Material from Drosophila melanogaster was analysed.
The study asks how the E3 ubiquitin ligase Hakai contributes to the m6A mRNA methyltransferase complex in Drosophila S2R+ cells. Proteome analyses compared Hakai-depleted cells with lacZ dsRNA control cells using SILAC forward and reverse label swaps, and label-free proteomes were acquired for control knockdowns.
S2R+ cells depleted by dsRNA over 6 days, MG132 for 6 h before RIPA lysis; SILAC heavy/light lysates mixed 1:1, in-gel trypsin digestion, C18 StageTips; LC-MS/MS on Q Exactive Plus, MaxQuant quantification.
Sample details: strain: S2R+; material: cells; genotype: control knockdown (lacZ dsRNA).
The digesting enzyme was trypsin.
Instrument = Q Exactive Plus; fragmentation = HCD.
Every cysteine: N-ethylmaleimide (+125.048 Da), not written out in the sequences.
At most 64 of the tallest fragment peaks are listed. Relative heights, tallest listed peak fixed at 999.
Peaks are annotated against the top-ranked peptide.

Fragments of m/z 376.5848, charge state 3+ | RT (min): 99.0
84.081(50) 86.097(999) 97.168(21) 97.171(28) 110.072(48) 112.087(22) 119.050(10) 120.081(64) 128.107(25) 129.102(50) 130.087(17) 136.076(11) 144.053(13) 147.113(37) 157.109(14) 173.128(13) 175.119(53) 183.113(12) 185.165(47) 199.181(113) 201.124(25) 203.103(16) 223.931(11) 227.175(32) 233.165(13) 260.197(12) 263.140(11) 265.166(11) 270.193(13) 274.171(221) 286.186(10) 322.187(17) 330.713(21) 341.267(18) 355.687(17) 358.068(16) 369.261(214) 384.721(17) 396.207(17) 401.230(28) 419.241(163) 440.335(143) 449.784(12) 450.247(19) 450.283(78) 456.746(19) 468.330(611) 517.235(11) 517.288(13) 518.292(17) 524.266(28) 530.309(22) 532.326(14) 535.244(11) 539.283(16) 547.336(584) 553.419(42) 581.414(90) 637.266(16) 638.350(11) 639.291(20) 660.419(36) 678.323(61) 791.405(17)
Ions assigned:
- 147.11: y1 +K
- 450.28: y3 +FR
- 547.34: y4 +P
- 274.17: y4++
- 660.42: y5 +L
- 330.71: y5++
- 270.19: b2 +RL
- 369.26: b3 +V
- 468.33: b4 +V
- 581.41: b5 +L
- 129.10: y1-H2O
- 130.09: y1-NH3
- 286.19: y2-NH3
- 530.31: y4-NH3
- 341.27: a3
- 440.34: a4
- 553.42: a5
- 401.23: internal PFR
- 84.08: imm K-NH3
- 86.10: imm L/I
- 112.09: imm R-NH3
- 120.08: imm F
Top candidate: RLVVLPFRK, very high
Elemental formula: C54H94N16O10 | Monoisotopic mass: 1126.7339 Da | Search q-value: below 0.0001 | Source protein: Cleavage and polyadenylation specificity factor subunit 1 (Cpsf160, Q9V726) | Position in protein: 160-168 | Measured neutral mass: 1126.733 Da